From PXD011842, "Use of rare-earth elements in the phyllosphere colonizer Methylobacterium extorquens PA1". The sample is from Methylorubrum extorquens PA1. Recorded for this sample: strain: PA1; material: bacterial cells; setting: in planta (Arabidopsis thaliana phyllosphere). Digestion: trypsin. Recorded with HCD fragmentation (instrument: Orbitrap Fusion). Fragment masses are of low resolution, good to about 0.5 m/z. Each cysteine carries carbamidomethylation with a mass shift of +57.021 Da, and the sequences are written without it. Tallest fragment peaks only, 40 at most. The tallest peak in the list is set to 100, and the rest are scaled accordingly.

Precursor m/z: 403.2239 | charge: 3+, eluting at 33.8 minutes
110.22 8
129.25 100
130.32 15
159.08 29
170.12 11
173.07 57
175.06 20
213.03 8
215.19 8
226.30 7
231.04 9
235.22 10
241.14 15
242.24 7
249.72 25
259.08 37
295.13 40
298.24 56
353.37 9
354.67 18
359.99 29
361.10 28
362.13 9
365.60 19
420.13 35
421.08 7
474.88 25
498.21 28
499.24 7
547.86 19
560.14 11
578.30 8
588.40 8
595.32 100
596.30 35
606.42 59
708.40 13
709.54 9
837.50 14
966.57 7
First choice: LKEELPHWR (confident)
Modified residues: none; Molecular formula: C56H86N16O14; Theoretical neutral mass: 1206.6509 Da; Precursor error: -0.9 ppm; Bond coverage: 7 of 8; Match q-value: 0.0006; Precursor neutral mass: 1206.650 Da
Matched peaks: y1 175.06, y3 498.21, y3^2 249.72, y4 595.32, y4^2 298.24, y5 708.40, y5^2 354.67, y6 837.50, y7 966.57, y8^2 547.86, y8^3 365.60, y4-17 578.30, y7-18^2 474.88, imm H 110.22, imm W 159.08, y3+i 499.24, y4+i 596.30